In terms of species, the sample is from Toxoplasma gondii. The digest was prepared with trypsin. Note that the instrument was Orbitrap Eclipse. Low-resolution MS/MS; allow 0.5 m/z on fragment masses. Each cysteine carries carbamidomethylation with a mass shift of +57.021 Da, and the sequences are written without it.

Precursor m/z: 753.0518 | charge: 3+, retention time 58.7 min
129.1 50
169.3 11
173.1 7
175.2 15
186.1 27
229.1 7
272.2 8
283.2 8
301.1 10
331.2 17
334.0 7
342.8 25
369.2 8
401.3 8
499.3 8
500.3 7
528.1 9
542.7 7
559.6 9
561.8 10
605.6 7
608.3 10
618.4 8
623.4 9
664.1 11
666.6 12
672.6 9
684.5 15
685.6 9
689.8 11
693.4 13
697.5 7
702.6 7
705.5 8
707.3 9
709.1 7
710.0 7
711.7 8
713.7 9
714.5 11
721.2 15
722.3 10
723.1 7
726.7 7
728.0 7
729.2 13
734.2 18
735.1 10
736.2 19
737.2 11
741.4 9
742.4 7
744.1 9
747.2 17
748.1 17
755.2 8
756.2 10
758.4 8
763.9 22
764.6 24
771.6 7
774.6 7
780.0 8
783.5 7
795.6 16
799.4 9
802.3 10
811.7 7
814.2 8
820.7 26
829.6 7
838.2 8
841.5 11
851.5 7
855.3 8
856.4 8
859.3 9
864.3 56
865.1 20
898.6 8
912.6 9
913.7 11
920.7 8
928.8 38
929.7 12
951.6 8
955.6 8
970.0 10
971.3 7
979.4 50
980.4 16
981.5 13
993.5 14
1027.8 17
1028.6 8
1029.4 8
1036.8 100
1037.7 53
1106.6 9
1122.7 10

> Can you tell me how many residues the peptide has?
Its length is 20 residues.

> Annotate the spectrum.
175.2 y1 | 186.1 b2 | 283.2 b3-18 | 301.1 b3 | 331.2 y2 | 342.8 y5^2 | 499.3 y8^2 | 618.4 b6 | 664.1 y11^2 | 684.5 y5 | 713.7 y12^2 | 714.5 b7-17 | 747.2 p-18^3 | 763.9 y13^2 | 799.4 y6 | 820.7 y14^2 | 864.3 y15^2 | 898.6 y7 | 928.8 y16^2 | 979.4 y17^2 | 1036.8 y18^2

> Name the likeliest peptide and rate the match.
{"GKDTESITVLESVVDHTDRR": 0.99}